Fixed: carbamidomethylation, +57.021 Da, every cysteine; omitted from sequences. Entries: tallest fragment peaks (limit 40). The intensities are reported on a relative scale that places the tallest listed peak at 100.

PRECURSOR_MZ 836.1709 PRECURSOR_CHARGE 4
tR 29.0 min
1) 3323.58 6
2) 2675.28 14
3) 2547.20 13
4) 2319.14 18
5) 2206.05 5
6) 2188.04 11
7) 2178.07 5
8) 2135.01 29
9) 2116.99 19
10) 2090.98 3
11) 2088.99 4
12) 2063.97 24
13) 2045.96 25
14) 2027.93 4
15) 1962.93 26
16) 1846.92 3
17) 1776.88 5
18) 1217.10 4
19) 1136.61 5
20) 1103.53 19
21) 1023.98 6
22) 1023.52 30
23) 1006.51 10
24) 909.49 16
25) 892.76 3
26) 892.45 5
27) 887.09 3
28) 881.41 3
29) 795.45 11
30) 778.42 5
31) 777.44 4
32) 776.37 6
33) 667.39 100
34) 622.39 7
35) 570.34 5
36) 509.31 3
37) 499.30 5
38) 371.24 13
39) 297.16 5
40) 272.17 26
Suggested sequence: DQDGLKHSPTATRPSANGETAALNNQPAQVPR (probable, 90%)
Modifications: none
Molecular formula: C138H225N47O50
Monoisotopic mass: 3340.6508 Da
Precursor error: +1.1 ppm
Intensity explained: 84%
Bond coverage: 13 of 31
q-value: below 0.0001
Neutral mass: 3340.654 Da
Order taken from the database: D1-S8, P9-E19, P31-R32
Matched peaks: 272.17 y2 +PR, 371.24 y3 +V, 499.30 y4 +Q, 570.34 y5 +A, 667.39 y6 +P, 795.45 y7 +Q, 909.49 y8 +N, 1136.61 y10 +LN, 881.41 b8, 1962.93 b19, 2063.97 b20 +T, 2135.01 b21 +A, 2206.05 b22 +A, 1103.53 b22²⁺, 2319.14 b23 +L, 2547.20 b25 +NN, 2675.28 b26 +Q, 778.42 y7-NH3, 1006.51 y9-NH3, 776.37 b7-H2O, 2045.96 b20-H2O, 1023.98 b20-NH3²⁺, 2116.99 b21-H2O, 2188.04 b22-H2O, 2178.07 a22, 297.16 int(QPA)

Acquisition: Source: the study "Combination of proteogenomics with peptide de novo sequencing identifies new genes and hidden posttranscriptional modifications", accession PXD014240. Sample organism: Sordaria macrospora. Sample conditions: strain: R19027 (wild type); genotype: wild type; genome: PRJNA391581; material: mycelium; time: 7 days; medium: BMM liquid medium; method: trypsin digestion, pH 8. The digest was prepared with trypsin.